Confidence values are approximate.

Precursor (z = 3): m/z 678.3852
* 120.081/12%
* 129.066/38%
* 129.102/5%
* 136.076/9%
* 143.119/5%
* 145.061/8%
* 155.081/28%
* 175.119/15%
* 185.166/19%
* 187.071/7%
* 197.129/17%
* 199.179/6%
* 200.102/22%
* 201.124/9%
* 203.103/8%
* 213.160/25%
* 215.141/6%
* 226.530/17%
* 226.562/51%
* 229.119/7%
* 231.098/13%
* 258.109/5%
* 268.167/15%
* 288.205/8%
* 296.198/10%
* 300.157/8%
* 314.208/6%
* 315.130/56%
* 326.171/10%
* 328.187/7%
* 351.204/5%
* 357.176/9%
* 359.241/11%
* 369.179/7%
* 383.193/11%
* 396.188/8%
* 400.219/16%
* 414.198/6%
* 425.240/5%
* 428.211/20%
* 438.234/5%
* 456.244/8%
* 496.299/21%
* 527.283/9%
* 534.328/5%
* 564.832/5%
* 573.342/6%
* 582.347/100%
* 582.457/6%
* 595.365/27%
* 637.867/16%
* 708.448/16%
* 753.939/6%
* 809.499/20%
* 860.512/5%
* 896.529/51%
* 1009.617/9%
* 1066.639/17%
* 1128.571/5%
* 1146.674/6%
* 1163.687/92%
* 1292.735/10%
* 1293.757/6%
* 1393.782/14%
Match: GAADIVLTEPGLSTIVHAIR
Confidence: 99%
Mods: none | Calculated monoisotopic mass: 2032.1317 Da | Cleavages seen: 18 of 19
Labelled peaks:
129.07 → b2
155.08 → internal PG
175.12 → y1
185.17 → internal IV-CO
187.07 → internal AD
197.13 → internal LT-H2O
200.10 → b3
201.12 → internal LS
203.10 → internal TE-CO
213.16 → internal IV
215.14 → internal LT
229.12 → internal DI
231.10 → internal TE
258.11 → internal AAD
268.17 → internal PGL
288.21 → y2
296.20 → internal VLT-H2O
300.16 → internal ADI
314.21 → internal VLT
315.13 → b4
328.19 → internal DIV
359.24 → y3
400.22 → a5
428.21 → b5
456.24 → internal PGLST
496.30 → y4
527.28 → b6
573.34 → y11-H2O^2
582.35 → y11^2
595.37 → y5
637.87 → y12-H2O^2
708.45 → y6
753.94 → y14^2
809.50 → y7
896.53 → y8
1009.62 → y9
1066.64 → y10
1146.67 → y11-NH3
1163.69 → y11
1292.74 → y12
1393.78 → y13

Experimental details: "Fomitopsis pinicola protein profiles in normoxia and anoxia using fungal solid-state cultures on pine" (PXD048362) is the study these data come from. The specimen is from Fomitopsis pinicola. The digestion used trypsin. For these measurements the instrument was Orbitrap Exploris 480.